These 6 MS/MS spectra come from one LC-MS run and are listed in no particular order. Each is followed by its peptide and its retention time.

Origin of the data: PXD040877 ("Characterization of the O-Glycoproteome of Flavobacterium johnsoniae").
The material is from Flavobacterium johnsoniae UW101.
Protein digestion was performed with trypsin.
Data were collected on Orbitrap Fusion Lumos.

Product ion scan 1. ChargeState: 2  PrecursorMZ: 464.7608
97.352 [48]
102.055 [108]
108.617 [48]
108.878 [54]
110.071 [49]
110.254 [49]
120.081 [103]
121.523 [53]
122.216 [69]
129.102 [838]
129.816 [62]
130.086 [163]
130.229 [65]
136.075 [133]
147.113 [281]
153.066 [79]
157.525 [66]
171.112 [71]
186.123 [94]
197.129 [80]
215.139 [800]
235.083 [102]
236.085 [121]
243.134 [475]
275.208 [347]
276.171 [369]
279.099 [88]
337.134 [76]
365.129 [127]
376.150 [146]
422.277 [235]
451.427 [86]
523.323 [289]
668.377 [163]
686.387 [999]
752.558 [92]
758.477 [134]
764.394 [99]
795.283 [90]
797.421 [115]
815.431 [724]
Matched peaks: 102.055 is immonium E; 120.081 is immonium F; 129.102 is y1-H2O; 130.086 is y1-NH3; 136.075 is immonium Y; 147.113 is y1; 215.139 is a2; 243.134 is b2; 275.208 is y2; 276.171 is int FK; 422.277 is y3; 523.323 is y4; 668.377 is y5-H2O; 686.387 is y5; 764.394 is b6-H2O; 797.421 is y6-H2O; 815.431 is y6
Candidates, best first:
#1 IEYTFKK - near certain, 99%
Retention time: 22.1 min

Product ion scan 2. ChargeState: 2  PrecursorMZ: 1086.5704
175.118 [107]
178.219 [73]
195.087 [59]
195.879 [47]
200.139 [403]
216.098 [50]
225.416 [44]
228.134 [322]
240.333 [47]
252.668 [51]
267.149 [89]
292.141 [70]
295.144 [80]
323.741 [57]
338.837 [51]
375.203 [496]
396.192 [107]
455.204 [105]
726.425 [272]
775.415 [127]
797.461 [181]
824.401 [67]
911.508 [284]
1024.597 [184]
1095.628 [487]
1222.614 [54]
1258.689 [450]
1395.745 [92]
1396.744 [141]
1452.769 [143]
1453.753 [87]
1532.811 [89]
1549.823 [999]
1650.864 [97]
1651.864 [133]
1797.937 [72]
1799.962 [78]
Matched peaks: 175.118 is y1; 195.087 is int GH; 200.139 is a2; 228.134 is b2; 267.149 is int FF-CO; 292.141 is int PGH; 295.144 is int FF; 375.203 is b3; 396.192 is int FFT; 455.204 is int PGHY; 726.425 is y6; 775.415 is y14++; 797.461 is y7; 911.508 is y8; 1024.597 is y9; 1095.628 is y10; 1258.689 is y11; 1395.745 is y12; 1396.744 is y12 iso1; 1452.769 is y13; 1549.823 is y14; 1650.864 is y15; 1651.864 is y15 iso1; 1797.937 is y16
Candidates, best first:
#1 NIFFTPGHYALNAPIQVNR - near certain, 99%
Retention time: 39.0 min

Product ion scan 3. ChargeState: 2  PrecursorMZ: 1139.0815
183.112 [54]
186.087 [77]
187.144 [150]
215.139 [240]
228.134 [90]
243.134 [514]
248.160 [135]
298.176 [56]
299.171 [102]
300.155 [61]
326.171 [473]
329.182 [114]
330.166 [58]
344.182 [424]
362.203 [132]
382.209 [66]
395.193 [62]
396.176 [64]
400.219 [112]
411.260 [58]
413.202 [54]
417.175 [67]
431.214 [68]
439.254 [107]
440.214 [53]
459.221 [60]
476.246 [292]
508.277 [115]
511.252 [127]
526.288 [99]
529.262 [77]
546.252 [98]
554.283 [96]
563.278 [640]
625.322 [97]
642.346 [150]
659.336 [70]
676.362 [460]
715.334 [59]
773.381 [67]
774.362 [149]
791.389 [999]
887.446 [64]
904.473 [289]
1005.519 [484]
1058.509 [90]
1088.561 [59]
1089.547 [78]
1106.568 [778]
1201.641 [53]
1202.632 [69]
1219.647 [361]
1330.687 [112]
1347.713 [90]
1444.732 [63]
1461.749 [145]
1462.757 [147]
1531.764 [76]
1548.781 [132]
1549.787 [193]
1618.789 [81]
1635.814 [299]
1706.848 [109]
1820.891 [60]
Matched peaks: 186.087 is int NA; 215.139 is a2; 228.134 is int LN; 243.134 is b2; 248.160 is y2; 299.171 is int LNA; 326.171 is b3-H2O; 329.182 is int TLN; 330.166 is int TID; 344.182 is b3; 362.203 is y3; 400.219 is int TLNA; 417.175 is int SSNQ; 431.214 is int TTID; 439.254 is b4-H2O; 459.221 is y4-NH3; 476.246 is y4; 546.252 is y5-NH3; 554.283 is b5-NH3; 563.278 is y5; 625.322 is b6-NH3; 642.346 is b6; 659.336 is y6-NH3; 676.362 is y6; 773.381 is y7-H2O; 774.362 is y7-NH3; 791.389 is y7; 887.446 is y8-NH3; 904.473 is y8; 1005.519 is y9; 1058.509 is b10; 1088.561 is y10-H2O; 1089.547 is y10-NH3; 1106.568 is y10; 1201.641 is y11-H2O; 1202.632 is y11-NH3; 1219.647 is y11; 1330.687 is y12-NH3; 1347.713 is y12; 1444.732 is y13-NH3; 1461.749 is y13; 1462.757 is y13 iso1; 1531.764 is y14-NH3; 1548.781 is y14; 1549.787 is y14 iso1; 1618.789 is y15-NH3; 1635.814 is y15; 1706.848 is y16; 1820.891 is y17
Candidates, best first:
#1 LETLNASSNQLTTIDLSNNTK - near certain, 99%
Retention time: 36.6 min

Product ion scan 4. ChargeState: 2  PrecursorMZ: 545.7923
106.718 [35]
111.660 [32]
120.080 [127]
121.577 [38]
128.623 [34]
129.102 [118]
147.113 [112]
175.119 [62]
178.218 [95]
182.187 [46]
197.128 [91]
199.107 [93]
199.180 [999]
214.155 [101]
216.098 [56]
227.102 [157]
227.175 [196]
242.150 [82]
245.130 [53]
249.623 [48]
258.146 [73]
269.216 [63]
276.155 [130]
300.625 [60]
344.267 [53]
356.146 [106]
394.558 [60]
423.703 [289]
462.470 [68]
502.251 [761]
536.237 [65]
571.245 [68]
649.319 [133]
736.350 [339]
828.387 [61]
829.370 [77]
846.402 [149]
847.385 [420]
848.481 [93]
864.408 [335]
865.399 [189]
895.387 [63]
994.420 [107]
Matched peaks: 120.080 is immonium F; 129.102 is y1-H2O; 147.113 is y1; 199.107 is int PE-CO; 199.180 is a2; 214.155 is int IQ-CO; 216.098 is int QS; 227.102 is int PE; 227.175 is b2; 242.150 is int IQ; 245.130 is int FP; 258.146 is y2-H2O; 276.155 is y2; 356.146 is int PEE; 423.703 is y7-H2O++; 502.251 is y4; 649.319 is y5; 736.350 is y6; 846.402 is y7-H2O; 847.385 is y7-NH3; 864.408 is y7
Candidates, best first:
#1 LIQSFPEEK - near certain, 99%
Retention time: 27.1 min

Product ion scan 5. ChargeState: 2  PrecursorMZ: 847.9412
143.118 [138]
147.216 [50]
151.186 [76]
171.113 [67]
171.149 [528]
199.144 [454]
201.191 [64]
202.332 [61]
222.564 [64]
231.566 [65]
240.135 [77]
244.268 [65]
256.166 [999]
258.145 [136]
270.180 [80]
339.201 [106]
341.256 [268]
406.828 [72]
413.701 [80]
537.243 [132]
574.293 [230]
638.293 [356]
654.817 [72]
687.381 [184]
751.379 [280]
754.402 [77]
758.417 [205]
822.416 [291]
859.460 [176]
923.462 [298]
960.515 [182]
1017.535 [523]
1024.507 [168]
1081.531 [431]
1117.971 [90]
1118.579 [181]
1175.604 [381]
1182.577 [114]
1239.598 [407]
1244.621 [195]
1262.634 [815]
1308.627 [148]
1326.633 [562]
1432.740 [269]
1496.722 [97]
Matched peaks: 143.118 is int GL-CO; 171.113 is int GL; 171.149 is a2; 199.144 is b2; 240.135 is int GLS-H2O; 256.166 is b3; 258.145 is int GLS; 270.180 is int VGL; 537.243 is y4; 574.293 is y5-CH4SO; 638.293 is y5; 654.817 is y13-H2O++; 687.381 is y6-CH4SO; 751.379 is y6; 754.402 is b9-H2O; 758.417 is y7-CH4SO; 822.416 is y7; 859.460 is y8-CH4SO; 923.462 is y8; 960.515 is y9-CH4SO; 1017.535 is y10-CH4SO; 1024.507 is y9; 1081.531 is y10; 1118.579 is y11-CH4SO; 1175.604 is y12-CH4SO; 1182.577 is y11; 1239.598 is y12; 1262.634 is y13-CH4SO; 1308.627 is y13-H2O; 1326.633 is y13; 1432.740 is y15-CH4SO
Candidates, best first:
#1 VVGLSGTGTTALTTNM[Oxidation]R - near certain, 99%
Retention time: 30.0 min

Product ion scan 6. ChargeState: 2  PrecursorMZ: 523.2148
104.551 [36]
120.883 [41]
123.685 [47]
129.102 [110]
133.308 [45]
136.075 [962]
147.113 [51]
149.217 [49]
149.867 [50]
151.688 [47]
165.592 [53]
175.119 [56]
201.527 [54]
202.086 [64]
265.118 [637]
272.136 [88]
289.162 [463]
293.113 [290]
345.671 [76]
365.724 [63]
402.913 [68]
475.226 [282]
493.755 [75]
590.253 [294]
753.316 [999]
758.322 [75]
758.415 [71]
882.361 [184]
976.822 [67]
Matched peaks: 136.075 is immonium Y; 175.119 is y1; 265.118 is a2; 272.136 is y2-NH3; 289.162 is y2; 293.113 is b2; 475.226 is y4; 590.253 is y5; 753.316 is y6; 882.361 is y7
Candidates, best first:
#1 YEYDADNR - near certain, 99%
Retention time: 20.6 min